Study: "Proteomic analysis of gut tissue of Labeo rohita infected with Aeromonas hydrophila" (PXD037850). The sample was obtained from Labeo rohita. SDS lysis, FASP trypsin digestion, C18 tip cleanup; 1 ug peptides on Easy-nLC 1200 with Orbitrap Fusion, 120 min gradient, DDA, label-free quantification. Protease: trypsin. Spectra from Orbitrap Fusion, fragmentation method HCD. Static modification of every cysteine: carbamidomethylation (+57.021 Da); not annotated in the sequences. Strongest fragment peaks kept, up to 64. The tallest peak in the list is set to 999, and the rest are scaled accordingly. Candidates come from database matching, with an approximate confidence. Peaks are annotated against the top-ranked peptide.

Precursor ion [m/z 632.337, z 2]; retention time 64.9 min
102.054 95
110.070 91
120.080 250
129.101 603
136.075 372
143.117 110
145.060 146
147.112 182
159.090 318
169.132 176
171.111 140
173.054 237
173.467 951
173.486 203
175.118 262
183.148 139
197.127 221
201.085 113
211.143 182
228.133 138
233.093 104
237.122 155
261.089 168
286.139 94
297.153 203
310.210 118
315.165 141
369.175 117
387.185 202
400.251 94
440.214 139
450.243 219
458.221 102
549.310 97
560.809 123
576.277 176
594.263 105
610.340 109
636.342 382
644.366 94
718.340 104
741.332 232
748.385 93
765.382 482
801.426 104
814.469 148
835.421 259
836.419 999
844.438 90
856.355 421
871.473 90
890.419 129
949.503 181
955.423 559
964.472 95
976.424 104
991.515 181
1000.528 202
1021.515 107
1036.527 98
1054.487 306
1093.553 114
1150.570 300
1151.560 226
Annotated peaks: y1+ +R = 175.118; y4+ +GAF = 450.243; y5+ +V = 549.310; y6+ +S = 636.342; y7+ +E = 765.382; y8+ +A = 836.419; y9+ +L = 949.503; y10+ +S = 1036.527; y11+ +G = 1093.553; y12+ +G = 1150.570; b2+ +LG = 171.111; b3+ +G = 228.133; b4+ +S = 315.165; b4-H2O+ = 297.153; a2+ = 143.117; internal-AESV = 387.185; immonium E = 102.054; immonium F = 120.080
Best candidate: LGGSLAESVGAFR
Confidence in the match: almost certain, 99%
Molecular formula: C55H90N16O18 | Calculated mass: 1262.6619 Da | Bonds covered: 10 of 12 | Species: Labeo rohita | Observed mass: 1262.659 Da